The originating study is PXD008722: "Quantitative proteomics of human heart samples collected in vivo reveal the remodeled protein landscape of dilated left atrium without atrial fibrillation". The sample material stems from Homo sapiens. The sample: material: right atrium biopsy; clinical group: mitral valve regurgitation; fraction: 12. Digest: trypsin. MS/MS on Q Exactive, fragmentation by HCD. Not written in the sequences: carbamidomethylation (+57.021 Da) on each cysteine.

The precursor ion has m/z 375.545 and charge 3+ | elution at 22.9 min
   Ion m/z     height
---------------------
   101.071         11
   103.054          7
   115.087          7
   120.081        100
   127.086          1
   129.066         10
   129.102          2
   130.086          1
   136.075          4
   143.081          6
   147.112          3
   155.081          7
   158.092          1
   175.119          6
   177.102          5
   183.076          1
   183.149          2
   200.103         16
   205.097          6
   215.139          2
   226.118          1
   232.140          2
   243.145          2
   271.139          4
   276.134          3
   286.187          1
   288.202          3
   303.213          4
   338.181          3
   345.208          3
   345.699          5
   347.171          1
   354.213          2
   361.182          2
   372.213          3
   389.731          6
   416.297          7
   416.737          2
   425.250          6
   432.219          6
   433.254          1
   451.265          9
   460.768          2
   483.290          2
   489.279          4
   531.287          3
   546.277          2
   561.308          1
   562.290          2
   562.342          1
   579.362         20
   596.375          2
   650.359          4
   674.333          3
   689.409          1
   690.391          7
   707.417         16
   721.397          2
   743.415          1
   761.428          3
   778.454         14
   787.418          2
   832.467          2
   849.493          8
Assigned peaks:
101.071 → imm(Q)
115.087 → internal AA-CO
120.081 → imm(F)
129.066 → internal GA
129.102 → y1-H2O
130.086 → y1-NH3
136.075 → imm(Y)
143.081 → internal AA
147.112 → y1
177.102 → a2
200.103 → internal AQ
205.097 → b2
271.139 → internal AAQ
276.134 → b3
286.187 → y2-NH3
303.213 → y2
345.699 → y5-NH3(2+)
347.171 → b4
354.213 → y5(2+)
389.731 → y6(2+)
416.297 → y3
416.737 → y7-NH3(2+)
425.250 → y7(2+)
433.254 → internal YLR
460.768 → y8(2+)
489.279 → y9(2+)
579.362 → y4
690.391 → y5-NH3
707.417 → y5
761.428 → y6-NH3
778.454 → y6
832.467 → y7-NH3
849.493 → y7
Peptide matches:
1. FGAAAQYLRK (firm)
Formula: C52H81N15O13 | Theoretical neutral mass: 1123.6138 Da | Cleavages seen: 9 of 9 | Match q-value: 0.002 | From protein: Myosin-6 (MYH6, P13533) | Protein positions: 9-18 | Species: Homo sapiens | Neutral mass: 1123.613 Da | Order not fixed by the main ion series: none